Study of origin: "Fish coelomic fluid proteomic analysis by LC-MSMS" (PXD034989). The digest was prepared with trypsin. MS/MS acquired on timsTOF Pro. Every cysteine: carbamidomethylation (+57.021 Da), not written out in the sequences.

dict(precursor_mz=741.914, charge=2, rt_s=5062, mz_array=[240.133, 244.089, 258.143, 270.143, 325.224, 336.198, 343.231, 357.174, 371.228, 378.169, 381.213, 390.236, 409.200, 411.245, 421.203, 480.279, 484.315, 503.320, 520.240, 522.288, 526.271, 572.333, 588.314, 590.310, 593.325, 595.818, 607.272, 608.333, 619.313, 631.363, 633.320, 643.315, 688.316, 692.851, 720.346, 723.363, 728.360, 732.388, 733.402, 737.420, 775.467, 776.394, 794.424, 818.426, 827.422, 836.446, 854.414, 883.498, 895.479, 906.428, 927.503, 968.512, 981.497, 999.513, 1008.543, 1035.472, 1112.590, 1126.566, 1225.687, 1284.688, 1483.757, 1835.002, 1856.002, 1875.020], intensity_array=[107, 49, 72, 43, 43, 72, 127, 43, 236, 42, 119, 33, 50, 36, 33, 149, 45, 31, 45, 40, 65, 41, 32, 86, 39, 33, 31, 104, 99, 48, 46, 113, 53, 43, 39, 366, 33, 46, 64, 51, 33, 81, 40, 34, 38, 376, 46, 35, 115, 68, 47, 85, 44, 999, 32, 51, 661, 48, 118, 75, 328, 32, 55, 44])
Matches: {"GSLIIYLDQVSFK": "firm"}
Modified residues: none; Formula: C70H111N15O20; Neutral mass: 1481.813 Da; Order taken from the database: G1-L3, S11-K13
Annotated peaks: 240.133 [b3-H2O] | 258.143 [b3] | 343.231 [a4] | 357.174 [int. LDQ] | 371.228 [b4] | 381.213 [y3] | 390.236 [int. IIY] | 480.279 [y4] | 484.315 [b5] | 503.320 [int. LIIY] | 520.240 [int. YLDQ] | 608.333 [y5] | 723.363 [y6] | 733.402 [p-NH3++] | 818.426 [y7-H2O] | 836.446 [y7] | 981.497 [y8-H2O] | 999.513 [y8] | 1112.590 [y9] | 1225.687 [y10]